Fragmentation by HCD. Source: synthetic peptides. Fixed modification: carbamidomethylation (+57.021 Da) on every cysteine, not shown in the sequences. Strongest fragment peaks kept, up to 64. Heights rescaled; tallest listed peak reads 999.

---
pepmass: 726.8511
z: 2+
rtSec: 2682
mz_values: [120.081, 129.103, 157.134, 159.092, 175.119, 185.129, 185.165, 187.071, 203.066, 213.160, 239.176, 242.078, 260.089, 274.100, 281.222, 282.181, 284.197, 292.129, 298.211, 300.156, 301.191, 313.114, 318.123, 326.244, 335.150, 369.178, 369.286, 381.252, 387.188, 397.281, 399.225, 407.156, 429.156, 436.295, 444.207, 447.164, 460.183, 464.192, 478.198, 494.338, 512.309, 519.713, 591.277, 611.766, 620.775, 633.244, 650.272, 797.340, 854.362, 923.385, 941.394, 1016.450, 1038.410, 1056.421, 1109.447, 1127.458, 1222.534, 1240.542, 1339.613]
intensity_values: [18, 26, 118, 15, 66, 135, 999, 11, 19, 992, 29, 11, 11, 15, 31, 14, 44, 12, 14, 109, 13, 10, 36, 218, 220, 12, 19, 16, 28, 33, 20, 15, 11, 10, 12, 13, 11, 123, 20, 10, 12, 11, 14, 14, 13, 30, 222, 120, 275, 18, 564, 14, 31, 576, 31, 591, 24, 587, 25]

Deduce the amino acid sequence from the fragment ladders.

The precursor at m/z 726.8511, charge 2+, has a neutral mass of 1451.688 Da.

y ions in order from the C-terminus, measured from water plus a proton (19.018):
y1 175.119: +156.101 = R
y2 335.150: +160.031 = C(+57.02)
y3 464.192: +129.042 = E
y4 650.272: +186.080 = W
y5 797.340: +147.068 = F
y6 854.362: +57.022 = G
y7 941.394: +87.032 = S
y8 1056.421: +115.027 = D
y9 1127.458: +71.037 = A
y10 1240.542: +113.084 = L/I
y11 1339.613: +99.071 = V
Step from the last y ion to MH+: 113.08 = L/I

In the b series, reading runs from the N-terminus and begins at a proton (1.007):
b2 213.160: +212.153 = a gap consistent with L/I + V
b3 326.244: +113.084 = L/I
b4 397.281: +71.037 = A
b5 512.309: +115.028 = D

The peptide LVLADSGFWECR is the match, with a theoretical mass of 1451.687 Da. These steps cannot tell L from I.

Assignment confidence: 99%
Fragment matches: 120.08 Imm-F; 157.13 int LA-CO; 159.09 Imm-W; 175.12 y1; 185.13 int LA; 185.17 a2; 187.07 int AD; 203.07 int DS; 213.16 b2; 242.08 int DSG-H2O; 260.09 int DSG; 284.20 int VLA; 292.13 int SGF; 300.16 int LAD; 318.12 y2-NH3; 326.24 b3; 335.15 y2; 369.29 a4; 387.19 int LADS; 397.28 b4; 399.23 int VLAD; 407.16 int DSGF; 447.16 y3-NH3; 464.19 y3; 512.31 b5; 519.71 y8-H2O^2; 611.77 y10-H2O^2; 620.78 y10^2; 633.24 y4-NH3; 650.27 y4; 797.34 y5; 854.36 y6; 923.39 y7-H2O; 941.39 y7; 1038.41 y8-H2O; 1056.42 y8; 1109.45 y9-H2O; 1127.46 y9; 1222.53 y10-H2O; 1240.54 y10; 1339.61 y11